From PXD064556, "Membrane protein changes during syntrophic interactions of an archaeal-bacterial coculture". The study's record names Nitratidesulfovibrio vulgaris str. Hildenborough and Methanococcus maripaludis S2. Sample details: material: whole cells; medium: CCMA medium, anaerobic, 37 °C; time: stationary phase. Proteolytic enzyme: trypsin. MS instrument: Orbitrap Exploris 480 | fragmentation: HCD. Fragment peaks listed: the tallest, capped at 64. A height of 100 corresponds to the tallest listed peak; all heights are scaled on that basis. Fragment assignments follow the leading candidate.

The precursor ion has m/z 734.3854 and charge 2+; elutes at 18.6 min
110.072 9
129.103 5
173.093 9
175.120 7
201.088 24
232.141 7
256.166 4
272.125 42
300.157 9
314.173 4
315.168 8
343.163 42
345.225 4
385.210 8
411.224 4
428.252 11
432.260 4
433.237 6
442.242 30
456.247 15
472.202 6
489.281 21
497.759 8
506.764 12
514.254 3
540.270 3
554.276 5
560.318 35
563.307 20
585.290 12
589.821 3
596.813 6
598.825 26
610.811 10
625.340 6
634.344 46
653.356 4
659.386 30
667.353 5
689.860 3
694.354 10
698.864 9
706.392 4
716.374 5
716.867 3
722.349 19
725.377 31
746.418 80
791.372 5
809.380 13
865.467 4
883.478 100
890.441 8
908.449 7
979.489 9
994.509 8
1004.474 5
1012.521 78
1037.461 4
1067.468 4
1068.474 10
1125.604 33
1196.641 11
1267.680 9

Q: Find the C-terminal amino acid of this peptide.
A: Arginine, R.

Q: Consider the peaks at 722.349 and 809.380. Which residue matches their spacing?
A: A residue mass of 87.032, that of serine (S), matches the observed gap of 87.031.

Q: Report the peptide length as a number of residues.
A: Number of residues: 15.

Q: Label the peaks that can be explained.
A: 175.120 is y1 | 232.141 is y2 | 345.225 is y3 | 432.260 is y4 | 489.281 is y5 | 560.318 is y6 | 659.386 is y7 | 746.418 is y8 | 883.478 is y9 | 442.242 is y9 2+ | 1012.521 is y10 | 506.764 is y10 2+ | 1125.604 is y11 | 563.307 is y11 2+ | 1196.641 is y12 | 598.825 is y12 2+ | 1267.680 is y13 | 634.344 is y13 2+ | 698.864 is y14 2+ | 201.088 is b2 | 272.125 is b3 | 343.163 is b4 | 456.247 is b5 | 585.290 is b6 | 722.349 is b7 | 809.380 is b8 | 908.449 is b9 | 979.489 is b10 | 865.467 is y9-H2O | 433.237 is y9-H2O 2+ | 994.509 is y10-H2O | 497.759 is y10-H2O 2+ | 589.821 is y12-H2O 2+ | 625.340 is y13-H2O 2+ | 689.860 is y14-H2O 2+ | 791.372 is b8-H2O | 890.441 is b9-H2O | 173.093 is a2 | 315.168 is a4 | 428.252 is a5 | 694.354 is a7 | 725.377 is p-H2O 2+ | 256.166 is internal-AAL | 314.173 is internal-ALE | 385.210 is internal-EAAL | 110.072 is imm H

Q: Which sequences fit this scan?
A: {"AEAALEHSVAGSIGR": "99%"}

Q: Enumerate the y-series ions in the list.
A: y1, y2, y3, y4, y5, y6, y7, y8, y9, y10, y11, y12, y13 and y14.

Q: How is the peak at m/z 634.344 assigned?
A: m/z 634.344 is assigned as y13 2+, that is, the last 13 residues (AALEHSVAGSIGR), charge 2+.

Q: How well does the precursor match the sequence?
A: m/z (calc) = 734.3812; error = +5.8 ppm.

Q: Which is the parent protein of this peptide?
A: Ferrous iron transport protein B (feoB, Q728N2, Nitratidesulfovibrio vulgaris), residues 595 to 609.